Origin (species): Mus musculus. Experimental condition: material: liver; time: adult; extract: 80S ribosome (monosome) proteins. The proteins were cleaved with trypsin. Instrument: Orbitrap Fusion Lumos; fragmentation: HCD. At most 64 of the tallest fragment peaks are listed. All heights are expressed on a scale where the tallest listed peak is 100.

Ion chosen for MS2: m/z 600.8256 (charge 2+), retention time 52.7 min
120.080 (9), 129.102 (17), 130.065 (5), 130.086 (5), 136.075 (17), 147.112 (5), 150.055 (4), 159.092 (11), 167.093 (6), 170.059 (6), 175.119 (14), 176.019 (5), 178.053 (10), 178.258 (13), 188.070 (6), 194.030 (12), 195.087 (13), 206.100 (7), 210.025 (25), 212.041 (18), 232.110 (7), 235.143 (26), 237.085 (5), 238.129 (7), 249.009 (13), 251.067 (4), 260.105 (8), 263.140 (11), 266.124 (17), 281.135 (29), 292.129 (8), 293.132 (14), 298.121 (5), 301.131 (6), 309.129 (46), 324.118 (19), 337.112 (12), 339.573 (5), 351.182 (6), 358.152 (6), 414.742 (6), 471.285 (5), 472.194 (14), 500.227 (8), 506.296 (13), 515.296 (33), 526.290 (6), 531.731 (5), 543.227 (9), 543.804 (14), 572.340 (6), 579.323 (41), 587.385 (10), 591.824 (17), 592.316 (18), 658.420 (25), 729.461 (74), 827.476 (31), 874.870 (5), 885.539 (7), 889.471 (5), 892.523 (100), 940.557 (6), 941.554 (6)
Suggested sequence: [Carbamyl]-AGHYAASVIIR (highly likely)
Mods: carbamylation on the N-terminus | Chemical formula: C53H85N17O15 | Calculated mass: 1199.6411 Da | Intensity explained: 49% | Bond coverage: 7 of 10 | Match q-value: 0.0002 | Protein's organism: Mus musculus | Precursor neutral mass: 1199.637 Da | Order taken from the database: S7-I10
Fragment assignments: 136.075 [imm(Y)]; 167.093 [int GH-CO]; 175.119 [y1]; 195.087 [int GH]; 281.135 [a3]; 301.131 [int HY]; 309.129 [b3]; 358.152 [int GHY]; 472.194 [b4]; 515.296 [y9^2]; 543.227 [b5]; 543.804 [y10^2]; 587.385 [y5]; 591.824 [precursor-H2O^2]; 592.316 [precursor-NH3^2]; 658.420 [y6]; 729.461 [y7]; 892.523 [y8]